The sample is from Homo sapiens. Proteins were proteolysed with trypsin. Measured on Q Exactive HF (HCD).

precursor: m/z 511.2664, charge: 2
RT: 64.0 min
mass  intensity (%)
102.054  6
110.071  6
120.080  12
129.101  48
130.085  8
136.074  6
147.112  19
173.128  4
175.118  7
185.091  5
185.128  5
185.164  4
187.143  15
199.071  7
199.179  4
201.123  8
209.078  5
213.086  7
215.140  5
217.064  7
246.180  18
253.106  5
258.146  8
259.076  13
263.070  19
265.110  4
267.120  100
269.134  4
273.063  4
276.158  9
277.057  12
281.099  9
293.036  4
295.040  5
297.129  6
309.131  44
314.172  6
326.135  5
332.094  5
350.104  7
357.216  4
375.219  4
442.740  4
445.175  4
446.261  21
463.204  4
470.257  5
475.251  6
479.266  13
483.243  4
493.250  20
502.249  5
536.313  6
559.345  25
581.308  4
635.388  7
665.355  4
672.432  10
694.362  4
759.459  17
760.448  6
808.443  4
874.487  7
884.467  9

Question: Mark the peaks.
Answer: 147.11 = y1 | 246.18 = y2 | 375.22 = y3 | 446.26 = y4 | 559.35 = y5 | 672.43 = y6 | 759.46 = y7 | 874.49 = y8 | 263.07 = b2 | 350.10 = b3 | 129.10 = y1-18 | 130.09 = y1-17 | 357.22 = y3-18 | 199.07 = b2-64 | 332.09 = b3-18 | 445.18 = b4-18 | 479.27 = precursor-64^2 | 314.17 = IAE internal | 102.05 = E immonium

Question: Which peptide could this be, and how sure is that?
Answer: M[+15.9949]DSIIAEVK
P(correct): 0.99

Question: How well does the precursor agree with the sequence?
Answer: Referenced to the computed m/z of 511.2654, the error is +2.1 ppm.

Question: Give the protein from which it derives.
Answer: Keratin, type II cytoskeletal 8 (KRT8, P05787), residues 256 to 264.

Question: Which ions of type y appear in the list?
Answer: y1, y2, y3, y4, y5, y6, y7 and y8.

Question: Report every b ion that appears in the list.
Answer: b2 and b3.